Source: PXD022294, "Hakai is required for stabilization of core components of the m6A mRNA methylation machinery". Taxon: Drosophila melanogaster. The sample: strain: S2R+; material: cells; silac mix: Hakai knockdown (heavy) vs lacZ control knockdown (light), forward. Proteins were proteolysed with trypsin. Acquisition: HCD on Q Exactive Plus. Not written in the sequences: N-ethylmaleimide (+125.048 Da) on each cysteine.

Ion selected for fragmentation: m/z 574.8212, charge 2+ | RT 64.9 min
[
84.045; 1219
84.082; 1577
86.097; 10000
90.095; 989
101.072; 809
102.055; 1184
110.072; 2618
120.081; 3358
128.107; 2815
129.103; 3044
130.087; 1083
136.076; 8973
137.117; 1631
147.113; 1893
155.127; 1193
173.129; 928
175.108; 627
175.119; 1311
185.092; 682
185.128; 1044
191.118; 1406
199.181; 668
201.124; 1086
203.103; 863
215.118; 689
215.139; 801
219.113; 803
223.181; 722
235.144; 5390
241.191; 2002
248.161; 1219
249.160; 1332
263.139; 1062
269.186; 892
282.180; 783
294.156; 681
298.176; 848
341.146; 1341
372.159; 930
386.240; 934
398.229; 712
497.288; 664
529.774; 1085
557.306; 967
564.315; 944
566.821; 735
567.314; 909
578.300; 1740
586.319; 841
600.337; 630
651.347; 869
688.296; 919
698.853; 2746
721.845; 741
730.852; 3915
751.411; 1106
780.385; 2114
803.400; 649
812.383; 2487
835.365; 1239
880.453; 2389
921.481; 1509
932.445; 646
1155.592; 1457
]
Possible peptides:
1. [+42.0106]-LLEVEHPAAK, probability 0.65
Ions assigned:
m/z 86.097: Imm-L/I
m/z 129.103: y1-H2O
m/z 128.107: a1
m/z 110.072: Imm-H
m/z 880.453: y8
m/z 241.191: a2
m/z 147.113: y1
m/z 84.082: Imm-K-NH3
m/z 84.045: Imm-E-H2O
m/z 102.055: Imm-E
m/z 751.411: y7
m/z 201.124: y2-NH3
m/z 130.087: y1-NH3
m/z 386.240: y4
m/z 269.186: b2
m/z 398.229: b3